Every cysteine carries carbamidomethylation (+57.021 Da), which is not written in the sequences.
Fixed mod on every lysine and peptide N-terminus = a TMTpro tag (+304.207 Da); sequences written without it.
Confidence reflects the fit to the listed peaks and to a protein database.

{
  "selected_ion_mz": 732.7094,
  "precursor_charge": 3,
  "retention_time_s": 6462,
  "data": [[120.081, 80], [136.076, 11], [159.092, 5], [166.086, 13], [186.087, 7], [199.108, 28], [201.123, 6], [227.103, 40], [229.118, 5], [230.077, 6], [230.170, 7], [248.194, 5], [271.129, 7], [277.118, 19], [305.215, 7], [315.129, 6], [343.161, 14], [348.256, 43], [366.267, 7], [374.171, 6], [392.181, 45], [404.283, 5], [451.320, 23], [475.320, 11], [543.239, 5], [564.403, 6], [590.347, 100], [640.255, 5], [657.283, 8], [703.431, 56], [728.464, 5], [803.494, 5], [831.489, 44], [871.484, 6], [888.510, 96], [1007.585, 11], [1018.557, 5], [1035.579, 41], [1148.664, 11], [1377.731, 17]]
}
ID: GLDLQGFLNDLENAPEF 99%
Mods: only the fixed ones
Molecular formula: C93[13C]7H151N21[15N]2O32
Precursor mass error: -0.3 ppm
Bonds covered: 10 of 16
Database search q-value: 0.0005
Cleavage: one end was not made by the enzyme
Peak labels: y1 166.086, y3 392.181, b2 475.320, b3 590.347, b4 703.431, b5 831.489, b6 888.510, b7 1035.579, b8 1148.664, b10 1377.731, y2-H2O 277.118, y3-H2O 374.171, b6-NH3 871.484, b7-NH3 1018.557, a5 803.494, a7 1007.585, internal QG 186.087, internal PE-CO 199.108, internal LD-CO 201.123, internal PE 227.103, internal LD 229.118, internal ND 230.077, internal ENA 315.129, internal LND 343.161, imm. F 120.081, whole tag 305.215

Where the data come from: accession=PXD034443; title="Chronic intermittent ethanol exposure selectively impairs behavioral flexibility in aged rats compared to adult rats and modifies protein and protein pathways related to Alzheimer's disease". Sample source (organism): Rattus norvegicus. Proteolytic enzyme: trypsin. Measurements were performed with Q Exactive HF as the instrument.